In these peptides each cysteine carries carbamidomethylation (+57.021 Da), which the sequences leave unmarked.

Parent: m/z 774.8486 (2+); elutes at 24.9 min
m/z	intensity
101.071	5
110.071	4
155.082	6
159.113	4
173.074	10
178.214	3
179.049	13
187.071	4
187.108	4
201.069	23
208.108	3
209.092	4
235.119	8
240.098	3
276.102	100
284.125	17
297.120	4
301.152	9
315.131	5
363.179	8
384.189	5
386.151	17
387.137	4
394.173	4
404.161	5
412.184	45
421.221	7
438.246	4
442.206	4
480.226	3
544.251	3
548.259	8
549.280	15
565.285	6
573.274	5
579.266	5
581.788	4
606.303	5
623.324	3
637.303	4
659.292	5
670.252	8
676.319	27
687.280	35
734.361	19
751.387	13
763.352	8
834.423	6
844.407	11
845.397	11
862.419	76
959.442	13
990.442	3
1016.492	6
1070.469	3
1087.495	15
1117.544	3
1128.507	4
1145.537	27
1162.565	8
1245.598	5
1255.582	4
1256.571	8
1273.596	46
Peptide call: VSPHQGQQPGEQPC 99%
Mods: only the fixed ones
Molecular formula: C63H97N21O23S
Precursor error: +2.6 ppm
Explained intensity: 79%
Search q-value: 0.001
Precursor neutral mass: 1547.683 Da
Order not shown by the fragments: V1-S2, P3-H4, P9-G10
Fragment matches:
101.071	5	immonium Q
110.071	4	immonium H
155.082	6	int PG
159.113	4	a2
173.074	10	?
178.214	3	?
179.049	13	y1
187.071	4	int GE
187.108	4	b2
201.069	23	?
208.108	3	?
209.092	4	?
235.119	8	int PH
240.098	3	?
276.102	100	y2
284.125	17	int PGE
297.120	4	int GEQ-H2O
301.152	9	?
315.131	5	int GEQ
363.179	8	int PHQ
384.189	5	?
386.151	17	y3-H2O
387.137	4	y3-NH3
394.173	4	?
404.161	5	y3
412.184	45	int QPGE
421.221	7	b4
438.246	4	?
442.206	4	int QGQQ
480.226	3	?
544.251	3	?
548.259	8	int PHQGQ
549.280	15	b5
565.285	6	?
573.274	5	b11 2+
579.266	5	?
581.788	4	?
606.303	5	b6
623.324	3	?
637.303	4	b12 2+
659.292	5	?
670.252	8	y6-NH3
676.319	27	int PHQGQQ
687.280	35	y6
734.361	19	b7
751.387	13	?
763.352	8	?
834.423	6	a8
844.407	11	b8-H2O
845.397	11	b8-NH3
862.419	76	b8
959.442	13	?
990.442	3	?
1016.492	6	b10
1070.469	3	?
1087.495	15	?
1117.544	3	a11
1128.507	4	b11-NH3
1145.537	27	b11
1162.565	8	?
1245.598	5	a12
1255.582	4	b12-H2O
1256.571	8	b12-NH3
1273.596	46	b12

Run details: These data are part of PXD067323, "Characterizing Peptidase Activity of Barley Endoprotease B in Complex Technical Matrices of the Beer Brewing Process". Species in the dataset: Hordeum vulgare subsp. vulgare and Komagataella phaffii. No protease was used to prepare these peptides. Fragmentation was carried out by HCD, with Orbitrap Fusion Lumos as the instrument.